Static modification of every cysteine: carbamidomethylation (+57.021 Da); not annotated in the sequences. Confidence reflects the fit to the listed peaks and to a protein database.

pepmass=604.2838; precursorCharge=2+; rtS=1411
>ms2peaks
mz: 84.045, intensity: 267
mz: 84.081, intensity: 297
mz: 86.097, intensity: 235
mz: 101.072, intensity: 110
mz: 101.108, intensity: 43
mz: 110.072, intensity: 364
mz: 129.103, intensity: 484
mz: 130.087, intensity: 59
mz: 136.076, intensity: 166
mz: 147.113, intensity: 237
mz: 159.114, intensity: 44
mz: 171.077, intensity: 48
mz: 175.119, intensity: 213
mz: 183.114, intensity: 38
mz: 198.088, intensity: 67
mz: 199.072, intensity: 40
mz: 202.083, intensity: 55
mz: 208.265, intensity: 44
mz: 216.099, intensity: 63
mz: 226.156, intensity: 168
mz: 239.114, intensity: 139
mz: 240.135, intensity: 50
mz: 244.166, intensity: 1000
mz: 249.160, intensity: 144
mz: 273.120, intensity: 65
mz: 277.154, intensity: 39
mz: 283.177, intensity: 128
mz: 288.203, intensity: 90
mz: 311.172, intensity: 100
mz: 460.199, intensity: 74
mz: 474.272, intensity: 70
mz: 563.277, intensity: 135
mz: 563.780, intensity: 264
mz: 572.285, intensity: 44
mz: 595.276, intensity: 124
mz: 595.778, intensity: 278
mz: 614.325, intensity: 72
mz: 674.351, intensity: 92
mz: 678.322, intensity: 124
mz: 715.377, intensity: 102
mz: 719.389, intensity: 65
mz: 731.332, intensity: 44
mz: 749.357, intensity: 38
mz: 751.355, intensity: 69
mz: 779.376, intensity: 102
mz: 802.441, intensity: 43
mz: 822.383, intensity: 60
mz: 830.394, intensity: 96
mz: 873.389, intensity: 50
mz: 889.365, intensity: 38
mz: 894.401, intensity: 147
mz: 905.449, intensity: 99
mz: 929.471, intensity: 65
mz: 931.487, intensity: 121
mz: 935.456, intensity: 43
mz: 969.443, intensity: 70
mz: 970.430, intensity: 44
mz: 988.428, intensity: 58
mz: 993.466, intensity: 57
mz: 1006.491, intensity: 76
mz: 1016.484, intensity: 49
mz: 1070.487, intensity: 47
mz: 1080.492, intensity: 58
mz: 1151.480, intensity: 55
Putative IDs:
1) HTADFGVTM[+15.9949]GR (0.90)
PTMs: oxidation on M9 | Chemical formula: C50H78N16O17S | Calculated mass: 1206.5452 Da | Explained intensity: 18% | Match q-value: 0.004 | Measured neutral mass: 1206.553 Da | Order not shown by the fragments: A3-G10
Marked peaks:
175.119: y1
969.443: y9
1070.487: y10
239.114: b2
905.449: y9-64
1006.491: y10-64
595.276: prec-18^2
595.778: prec-17^2
110.072: Imm-H

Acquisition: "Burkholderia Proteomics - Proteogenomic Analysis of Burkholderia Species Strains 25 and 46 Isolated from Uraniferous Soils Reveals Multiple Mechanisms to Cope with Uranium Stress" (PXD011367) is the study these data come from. The sample was prepared from Burkholderia sp. H5.7(2011). Recorded for this sample: strain: SRS-46; genome: SAMN08567954; material: cells; treatment: untreated (no uranium); dose: 0 µM uranium; time: 1 day; medium: 4 M medium with 0.04% yeast extract. Protein digestion was performed with trypsin. Mass spectrometer: Q Exactive.